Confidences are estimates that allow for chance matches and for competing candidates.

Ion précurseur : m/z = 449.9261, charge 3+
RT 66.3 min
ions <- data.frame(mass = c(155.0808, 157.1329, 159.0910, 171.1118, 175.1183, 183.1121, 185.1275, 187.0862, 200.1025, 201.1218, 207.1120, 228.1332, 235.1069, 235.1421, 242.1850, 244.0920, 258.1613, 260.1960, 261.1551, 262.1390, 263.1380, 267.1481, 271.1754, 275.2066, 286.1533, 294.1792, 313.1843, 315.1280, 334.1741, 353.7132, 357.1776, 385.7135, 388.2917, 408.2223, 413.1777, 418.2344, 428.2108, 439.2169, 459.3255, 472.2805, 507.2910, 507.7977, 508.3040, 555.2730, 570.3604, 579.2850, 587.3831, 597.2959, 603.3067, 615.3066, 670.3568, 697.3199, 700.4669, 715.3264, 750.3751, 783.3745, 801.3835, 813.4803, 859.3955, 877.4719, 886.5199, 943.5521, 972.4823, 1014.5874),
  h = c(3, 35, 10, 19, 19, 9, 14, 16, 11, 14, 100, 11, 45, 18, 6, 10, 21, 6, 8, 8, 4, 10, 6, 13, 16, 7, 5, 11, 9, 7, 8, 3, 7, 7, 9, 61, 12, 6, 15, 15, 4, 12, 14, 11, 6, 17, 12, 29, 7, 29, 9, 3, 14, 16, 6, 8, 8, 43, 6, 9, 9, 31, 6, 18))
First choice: AYVAGADLQALKK
Match confidence: 99%
Close rivals: none found
Modifications: none | Elemental formula: C61H102N16O18 | Explained intensity: 40% | Termini: one end was not made by the enzyme
Annotation:
internal-AGA 200.10
a2 207.11
internal-VAG 228.13
b2 235.11
internal-GAD 244.09
y2 275.21
internal-LQA 313.18
internal-AGAD 315.13
b3 334.17
internal-DLQ 357.18
y3 388.29
internal-ADLQ 428.21
y4 459.33
y9^2 472.28
y10^2 507.80
y10^2 M+1 508.30
y5-NH3 570.36
y5 587.38
y6 700.47
y9 943.55
y10 1014.59

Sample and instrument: Proteolytic enzyme: trypsin. The instrument used was Q Exactive.